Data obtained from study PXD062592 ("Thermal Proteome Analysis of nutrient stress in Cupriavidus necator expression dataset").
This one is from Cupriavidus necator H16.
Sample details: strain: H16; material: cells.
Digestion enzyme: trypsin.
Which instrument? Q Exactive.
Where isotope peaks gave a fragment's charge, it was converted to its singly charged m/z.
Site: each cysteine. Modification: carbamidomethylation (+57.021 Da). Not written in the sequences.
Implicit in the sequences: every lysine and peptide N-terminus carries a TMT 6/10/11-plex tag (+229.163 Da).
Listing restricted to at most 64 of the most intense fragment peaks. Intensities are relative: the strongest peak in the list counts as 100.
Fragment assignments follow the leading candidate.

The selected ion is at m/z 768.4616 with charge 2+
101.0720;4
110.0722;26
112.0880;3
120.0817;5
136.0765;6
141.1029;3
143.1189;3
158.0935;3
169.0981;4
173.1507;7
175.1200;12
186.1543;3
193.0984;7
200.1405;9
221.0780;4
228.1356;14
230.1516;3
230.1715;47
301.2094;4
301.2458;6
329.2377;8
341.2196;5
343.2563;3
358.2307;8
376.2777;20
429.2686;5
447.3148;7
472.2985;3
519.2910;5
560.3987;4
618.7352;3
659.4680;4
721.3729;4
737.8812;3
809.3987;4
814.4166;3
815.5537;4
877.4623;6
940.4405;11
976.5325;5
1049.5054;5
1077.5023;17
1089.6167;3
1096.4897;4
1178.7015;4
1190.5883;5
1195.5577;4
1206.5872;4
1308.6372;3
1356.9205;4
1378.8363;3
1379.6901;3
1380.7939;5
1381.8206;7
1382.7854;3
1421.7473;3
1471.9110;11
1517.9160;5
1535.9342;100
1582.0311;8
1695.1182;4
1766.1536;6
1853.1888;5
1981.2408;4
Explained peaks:
376.2777: y(1)+
447.3148: y(2)+
560.3987: y(3)+
659.4680: y(4)+
815.5537: y(6)+
1178.7015: y(9)+
358.2307: b(1)+
429.2686: b(2)+
721.3729: b(4)+
877.4623: b(6)+
976.5325: b(7)+
1089.6167: b(8)+
1535.9342: prec+
101.0720: imm. Q
136.0765: imm. Y
230.1715: tag ion
Top candidate: QAYEGVVIAK (99%)
Molecular formula: C65[13C]8H120N14[15N]2O19; Monoisotopic mass: 1534.9125 Da; Intensity explained: 46%; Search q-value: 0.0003; Protein match: Large ribosomal subunit protein bL19 (rplS, Q0KD78); Position in protein: 45-54; Protein's organism: Cupriavidus necator; Measured neutral mass: 1534.909 Da; Termini: one end was not made by the enzyme; Order not shown by the fragments: Y3-E4, G5-V6